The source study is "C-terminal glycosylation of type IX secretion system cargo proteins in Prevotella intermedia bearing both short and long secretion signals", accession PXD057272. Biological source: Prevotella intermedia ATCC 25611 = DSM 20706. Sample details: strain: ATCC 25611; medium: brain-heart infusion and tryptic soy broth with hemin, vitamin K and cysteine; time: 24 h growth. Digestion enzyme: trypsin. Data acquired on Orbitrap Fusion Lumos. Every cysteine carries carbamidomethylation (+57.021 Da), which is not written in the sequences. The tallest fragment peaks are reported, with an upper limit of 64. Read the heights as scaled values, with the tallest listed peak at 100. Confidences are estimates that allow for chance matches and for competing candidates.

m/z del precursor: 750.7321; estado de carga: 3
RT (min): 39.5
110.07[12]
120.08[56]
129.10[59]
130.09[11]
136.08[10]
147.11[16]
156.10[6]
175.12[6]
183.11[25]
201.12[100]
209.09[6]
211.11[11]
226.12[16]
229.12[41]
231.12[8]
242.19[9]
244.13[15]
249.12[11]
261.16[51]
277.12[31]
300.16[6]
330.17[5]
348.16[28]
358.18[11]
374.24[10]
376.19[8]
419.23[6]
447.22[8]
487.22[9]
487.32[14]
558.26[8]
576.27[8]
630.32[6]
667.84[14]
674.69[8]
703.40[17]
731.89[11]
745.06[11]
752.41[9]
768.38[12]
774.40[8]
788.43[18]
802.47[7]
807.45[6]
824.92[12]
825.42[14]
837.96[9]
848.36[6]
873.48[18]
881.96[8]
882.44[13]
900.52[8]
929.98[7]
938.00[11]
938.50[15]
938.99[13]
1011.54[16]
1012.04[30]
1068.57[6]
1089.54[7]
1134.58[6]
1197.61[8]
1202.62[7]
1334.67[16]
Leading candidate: EVFEAVLKHEQ(deam)HVTDLINK
Probability correct: 0.98
Other candidates: -
Mods: deamidation on Q11
Molecular formula: C101H160N26O32
Bond coverage: 15 of 18
Observed mass: 2249.174 Da
Residues the ladder does not order: E1-V2, V6-L7, Q11-H12
Ions assigned:
mz,ion
110.07,H immonium
120.08,F immonium
129.10,y1-H2O+
130.09,y1-NH3+
147.11,y1+
201.12,a2+
211.11,b2-H2O+
229.12,b2+
242.19,LK internal
244.13,y2-NH3+
249.12,FE-CO internal
261.16,y2+
277.12,FE internal
300.16,EAV internal
330.17,TDL internal
348.16,FEA internal
358.18,b3-H2O+
374.24,y3+
376.19,b3+
447.22,VFEA internal
487.22,b4-H2O+
487.32,y4+
558.26,b5-H2O+
576.27,b5+
667.84,y11++
674.69,y17+++
703.40,y6+
731.89,y12++
774.40,b13++
802.47,y7+
824.92,b14++
825.42,b14++ isotope
837.96,y14++
873.48,y15++
882.44,b15++
929.98,b16-H2O++
938.00,y16++
938.50,y16++ isotope
1011.54,y17++
1012.04,y17++ isotope
1068.57,y9+
1197.61,y10+
1334.67,y11+